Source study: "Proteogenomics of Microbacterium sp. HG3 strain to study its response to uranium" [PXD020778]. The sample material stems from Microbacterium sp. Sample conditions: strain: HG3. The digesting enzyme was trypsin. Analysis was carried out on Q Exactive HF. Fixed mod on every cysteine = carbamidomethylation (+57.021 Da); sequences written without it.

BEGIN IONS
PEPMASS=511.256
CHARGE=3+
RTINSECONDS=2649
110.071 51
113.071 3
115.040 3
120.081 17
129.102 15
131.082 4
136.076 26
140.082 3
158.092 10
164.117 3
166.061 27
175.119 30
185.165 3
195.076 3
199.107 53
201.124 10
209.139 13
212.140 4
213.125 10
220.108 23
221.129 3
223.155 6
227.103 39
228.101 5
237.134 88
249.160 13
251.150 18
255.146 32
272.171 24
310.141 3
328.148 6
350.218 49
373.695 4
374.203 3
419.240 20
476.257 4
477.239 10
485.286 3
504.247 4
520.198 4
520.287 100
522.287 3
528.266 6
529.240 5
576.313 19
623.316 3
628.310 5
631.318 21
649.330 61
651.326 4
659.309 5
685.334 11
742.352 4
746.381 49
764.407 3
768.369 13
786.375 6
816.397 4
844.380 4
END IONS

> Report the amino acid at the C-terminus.
Arginine, i.e. R.

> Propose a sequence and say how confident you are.
* VHLYDGTPETFPR, 0.99

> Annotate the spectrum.
175.119 (y1), 272.171 (y2), 419.240 (y3), 520.287 (y4), 649.330 (y5), 746.381 (y6), 373.695 (y6^2+), 237.134 (b2), 350.218 (b3), 628.310 (b5), 685.334 (b6), 786.375 (b7), 158.092 (y1-17), 255.146 (y2-17), 631.318 (y5-18), 768.369 (b7-18), 209.139 (a2), 199.107 (int. TP), 223.155 (int. HL-28), 227.103 (int. PE), 251.150 (int. HL), 310.141 (int. TPE-18), 328.148 (int. TPE), 529.240 (int. HLYD), 110.071 (imm H), 120.081 (imm F), 136.076 (imm Y)
Likely interfering peptide: RGGAWMNAIVSQSR (3+), giving 477.239 (y4), 528.266 (b5), 576.313 (y5), 659.309 (b6)